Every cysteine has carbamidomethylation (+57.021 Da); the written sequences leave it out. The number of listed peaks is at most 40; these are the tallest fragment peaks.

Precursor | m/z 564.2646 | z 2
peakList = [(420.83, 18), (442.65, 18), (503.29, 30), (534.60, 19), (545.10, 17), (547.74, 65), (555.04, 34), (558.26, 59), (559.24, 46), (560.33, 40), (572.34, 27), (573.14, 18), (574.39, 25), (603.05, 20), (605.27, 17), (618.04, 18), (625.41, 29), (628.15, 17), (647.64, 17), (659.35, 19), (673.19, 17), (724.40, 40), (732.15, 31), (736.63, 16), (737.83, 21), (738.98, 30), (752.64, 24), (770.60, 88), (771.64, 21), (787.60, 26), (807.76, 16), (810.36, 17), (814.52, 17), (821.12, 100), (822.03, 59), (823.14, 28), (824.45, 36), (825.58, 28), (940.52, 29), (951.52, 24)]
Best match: LEDPDPGVQSA
Estimated confidence: secure
Formula: C47H74N12O20; Theoretical neutral mass: 1126.5142 Da; Error: +0.4 ppm; Matched intensity: 23%; Source protein: AP-3 complex subunit delta-1 (AP3D1, O14617); Protein positions: 192-202; Taxon: Homo sapiens; Measured neutral mass: 1126.515 Da; Order not shown by the fragments: L1-D3, P6-G7, V8-Q9, S10-A11
Peaks accounted for:
p-H2O++	555.04
y6	558.26
y7	673.19
b7	724.40
y8	770.60
y8 isotope	771.64
b9	951.52

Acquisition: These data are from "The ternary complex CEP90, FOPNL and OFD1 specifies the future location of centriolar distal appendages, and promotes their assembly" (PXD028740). The origin of the sample is Homo sapiens. Recorded for this sample: strain: HEK293 Flp-In T-REx; material: centrosome-nucleus complexes; extract: streptavidin pull-down (BioID). enzyme=trypsin. Fragment spectra were generated by CID and measured on Orbitrap Fusion. Fragments were measured at unit resolution, so match them within 0.5 m/z.